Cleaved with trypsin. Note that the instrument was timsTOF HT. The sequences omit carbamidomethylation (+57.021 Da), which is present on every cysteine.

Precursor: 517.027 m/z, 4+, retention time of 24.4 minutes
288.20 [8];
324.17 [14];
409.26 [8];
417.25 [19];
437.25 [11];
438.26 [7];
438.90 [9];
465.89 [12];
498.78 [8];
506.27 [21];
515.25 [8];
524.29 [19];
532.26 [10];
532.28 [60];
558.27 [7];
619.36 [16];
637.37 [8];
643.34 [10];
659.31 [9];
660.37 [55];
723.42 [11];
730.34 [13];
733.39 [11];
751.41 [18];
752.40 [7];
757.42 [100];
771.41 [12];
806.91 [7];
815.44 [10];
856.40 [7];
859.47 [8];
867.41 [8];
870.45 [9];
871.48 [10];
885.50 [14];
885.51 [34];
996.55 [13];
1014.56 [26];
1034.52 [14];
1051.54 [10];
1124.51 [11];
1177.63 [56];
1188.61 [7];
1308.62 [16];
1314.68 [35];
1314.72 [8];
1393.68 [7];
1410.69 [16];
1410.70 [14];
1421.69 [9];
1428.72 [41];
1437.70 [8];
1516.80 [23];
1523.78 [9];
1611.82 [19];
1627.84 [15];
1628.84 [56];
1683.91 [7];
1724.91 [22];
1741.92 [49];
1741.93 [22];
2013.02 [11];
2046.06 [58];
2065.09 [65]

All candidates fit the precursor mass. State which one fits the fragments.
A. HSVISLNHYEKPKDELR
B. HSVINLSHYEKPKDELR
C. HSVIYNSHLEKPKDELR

Candidate A. Matching b and y ions: 22 for A, 18 for B and 15 for C.

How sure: high
Ions assigned:
y2	288.20
b3	324.17
a4	409.26
y3	417.25
b4	437.25
y10+++	438.90
y8-H2O++	498.78
b5-H2O	506.27
y4-NH3	515.25
b5	524.29
y4	532.28
int. HYEK	558.27
b6-H2O	619.36
b6	637.37
y16+++	643.34
y5	660.37
b7-H2O	733.39
b7	751.41
y6	757.42
y12++	771.41
b8-H2O	870.45
y14++	871.48
y7	885.51
y8-H2O	996.55
y8	1014.56
b9-NH3	1034.52
b9	1051.54
y9	1177.63
y10	1314.68
y11-H2O	1410.70
y11	1428.72
b13-NH3	1516.80
y12-H2O	1523.78
y13-NH3	1611.82
y13	1628.84
y14-NH3	1724.91
y14	1741.92
prec	2065.09